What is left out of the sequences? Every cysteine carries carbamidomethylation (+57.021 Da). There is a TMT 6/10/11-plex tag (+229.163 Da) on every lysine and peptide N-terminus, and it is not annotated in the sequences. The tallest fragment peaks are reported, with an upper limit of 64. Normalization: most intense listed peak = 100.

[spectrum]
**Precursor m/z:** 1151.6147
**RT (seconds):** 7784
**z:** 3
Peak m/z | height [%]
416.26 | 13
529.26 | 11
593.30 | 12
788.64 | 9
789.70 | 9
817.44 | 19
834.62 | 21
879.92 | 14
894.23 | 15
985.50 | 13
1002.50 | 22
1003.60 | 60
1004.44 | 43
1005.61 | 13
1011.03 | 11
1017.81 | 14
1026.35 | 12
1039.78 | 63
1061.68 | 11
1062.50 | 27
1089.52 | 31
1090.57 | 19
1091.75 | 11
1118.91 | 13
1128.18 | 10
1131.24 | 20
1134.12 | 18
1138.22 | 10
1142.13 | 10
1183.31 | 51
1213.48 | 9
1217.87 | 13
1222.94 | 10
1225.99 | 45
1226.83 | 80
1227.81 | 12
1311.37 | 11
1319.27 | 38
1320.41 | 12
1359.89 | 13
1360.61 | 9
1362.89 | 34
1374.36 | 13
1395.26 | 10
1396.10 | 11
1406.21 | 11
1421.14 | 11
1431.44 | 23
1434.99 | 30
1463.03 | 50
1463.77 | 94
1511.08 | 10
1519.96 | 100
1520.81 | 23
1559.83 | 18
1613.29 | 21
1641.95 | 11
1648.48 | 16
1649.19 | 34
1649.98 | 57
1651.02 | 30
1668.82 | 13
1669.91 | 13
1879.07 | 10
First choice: WLGGSSWPGYVRPLPPAAIESPAVAAPAYSR
Assignment confidence: firm
Alternative assignments: none in contention
PTMs: only the fixed ones
Matched intensity: 29%
Cleavages seen: 14 of 30
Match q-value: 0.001
Species: Homo sapiens
Termini: one end was not made by the enzyme
Order taken from the database: P8-V11, P13-A17, I19-E20, P22-V24, P27-R31
Ion assignments: y_5 = 593.30 | y_10 = 1002.50 | y_11 = 1089.52 | y_20²⁺ = 1017.81 | y_27²⁺ = 1406.21 | y_29²⁺ = 1463.03 | b_1 = 416.26 | b_2 = 529.26 | b_6 = 817.44 | b_7 = 1003.60 | b_12²⁺ = 788.64 | b_17²⁺ = 1026.35 | b_18²⁺ = 1061.68 | b_24²⁺ = 1359.89 | b_25²⁺ = 1395.26 | y_17²⁺ or y_8 = 834.62 | b_7-H2O or y_10-NH3 = 985.50 | y_24²⁺ or b_21²⁺ = 1225.99 | b_7 isotope = 1004.44 | y_11 isotope = 1090.57

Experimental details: Sampled organism(s): Homo sapiens. The sample: fraction: 5. Enzyme: trypsin. The peptide ions were fragmented by CID; the mass spectrometer was Orbitrap Fusion Lumos. Fragment masses are of low resolution, good to about 0.5 m/z.